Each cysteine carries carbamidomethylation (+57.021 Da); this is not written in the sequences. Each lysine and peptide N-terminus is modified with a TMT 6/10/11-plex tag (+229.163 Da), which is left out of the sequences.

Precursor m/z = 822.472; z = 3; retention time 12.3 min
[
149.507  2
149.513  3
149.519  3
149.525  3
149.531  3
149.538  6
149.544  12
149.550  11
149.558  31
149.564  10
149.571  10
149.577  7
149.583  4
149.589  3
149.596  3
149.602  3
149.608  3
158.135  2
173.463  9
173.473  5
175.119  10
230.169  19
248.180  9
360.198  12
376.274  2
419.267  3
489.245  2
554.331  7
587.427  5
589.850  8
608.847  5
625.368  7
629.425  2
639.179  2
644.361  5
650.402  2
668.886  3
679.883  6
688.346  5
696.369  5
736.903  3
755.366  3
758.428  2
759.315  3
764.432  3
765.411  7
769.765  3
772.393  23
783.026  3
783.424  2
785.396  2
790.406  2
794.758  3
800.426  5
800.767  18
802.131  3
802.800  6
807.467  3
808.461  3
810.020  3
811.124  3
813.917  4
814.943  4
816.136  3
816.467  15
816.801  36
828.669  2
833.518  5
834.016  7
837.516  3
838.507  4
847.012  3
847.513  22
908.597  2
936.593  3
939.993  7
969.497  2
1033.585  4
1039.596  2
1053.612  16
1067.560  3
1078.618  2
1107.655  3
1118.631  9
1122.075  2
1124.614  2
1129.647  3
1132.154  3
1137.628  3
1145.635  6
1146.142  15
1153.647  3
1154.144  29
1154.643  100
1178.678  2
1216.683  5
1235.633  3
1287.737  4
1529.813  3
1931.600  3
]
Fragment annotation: 175.119 -> y1+, 360.198 -> y3+, 489.245 -> y4+, 772.393 -> y7+, 1129.647 -> y8+, 1216.683 -> y9+, 608.847 -> y9++, 1287.737 -> y10+, 644.361 -> y10++, 679.883 -> y11++, 736.903 -> y12++, 1529.813 -> y13+, 765.411 -> y13++, 814.943 -> y14++, 939.993 -> y16++, 587.427 -> b1+, 837.516 -> b3+, 419.267 -> b3++, 936.593 -> b4+, 1107.655 -> b6+, 554.331 -> b6++, 1178.678 -> b7+, 589.850 -> b7++, 625.368 -> b8++, 668.886 -> b9++, 847.513 -> b10++, 1053.612 -> b14++, 1146.142 -> b16++, 755.366 -> y7-NH3+, 838.507 -> b10-H2O++, 1137.628 -> b16-NH3++, 908.597 -> a4+, 816.467 -> precursor-H2O+++, 816.801 -> precursor-NH3+++, 230.169 -> cleaved tag
Rank 1: KYSVGNAASKPSVEGQR
How sure: near certain
Close rivals: none found
Modified residues: only the fixed ones; Theoretical neutral mass: 2464.4007 Da; Explained intensity: 40%; Protein: Multiprotein-bridging factor 1 (CTHT_0051400, G0SDD5); Protein positions: 48-64; Protein's organism: Chaetomium thermophilum

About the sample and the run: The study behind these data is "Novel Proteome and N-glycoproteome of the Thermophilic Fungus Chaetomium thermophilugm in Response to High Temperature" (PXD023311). This sample is of Thermochaetoides thermophila origin. Recorded for this sample: strain: CGMCC 3.17990; material: mycelium; medium: CCM medium; time: 3 days growth; temperature: 30, 50 and 55 °C mixed in one TMT set; fraction: 7. The protease here was trypsin. Peptides were fragmented with HCD and the spectra were recorded on Q Exactive Plus.